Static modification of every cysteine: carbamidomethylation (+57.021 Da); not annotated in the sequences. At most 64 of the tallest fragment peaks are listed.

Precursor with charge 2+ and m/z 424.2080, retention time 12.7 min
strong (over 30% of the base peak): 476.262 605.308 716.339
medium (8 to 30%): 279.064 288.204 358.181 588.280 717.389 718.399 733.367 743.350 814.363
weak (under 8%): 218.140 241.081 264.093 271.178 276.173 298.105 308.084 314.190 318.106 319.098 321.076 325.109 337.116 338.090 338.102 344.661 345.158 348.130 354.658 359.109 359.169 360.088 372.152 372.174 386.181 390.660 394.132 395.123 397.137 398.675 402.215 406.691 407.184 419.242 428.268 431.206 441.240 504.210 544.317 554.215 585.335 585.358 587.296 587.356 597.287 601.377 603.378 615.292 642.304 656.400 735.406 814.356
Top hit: NQEGMLR, 0.99
Modified residues: none; Calculated monoisotopic mass: 846.4018 Da; Error: -0.4 ppm; Intensity explained: 52%; Backbone bonds with an ion: 5 of 6; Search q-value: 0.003; Cleavage: one end was not made by the enzyme
Marked peaks:
| m/z | ion |
|---|---|
| 271.178 | y2-NH3 |
| 288.204 | y2 |
| 358.181 | y6-H2O^2 |
| 372.152 | b3 |
| 402.215 | y3-NH3 |
| 419.242 | y3 |
| 476.262 | y4 |
| 587.296 | y5-H2O |
| 588.280 | y5-NH3 |
| 605.308 | y5 |
| 716.339 | y6-NH3 |
| 733.367 | y6 |

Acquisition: Taxonomy: Flavobacterium johnsoniae. Conditions of this sample: medium: CYE medium. The digestion used trypsin. Recorded on timsTOF Pro.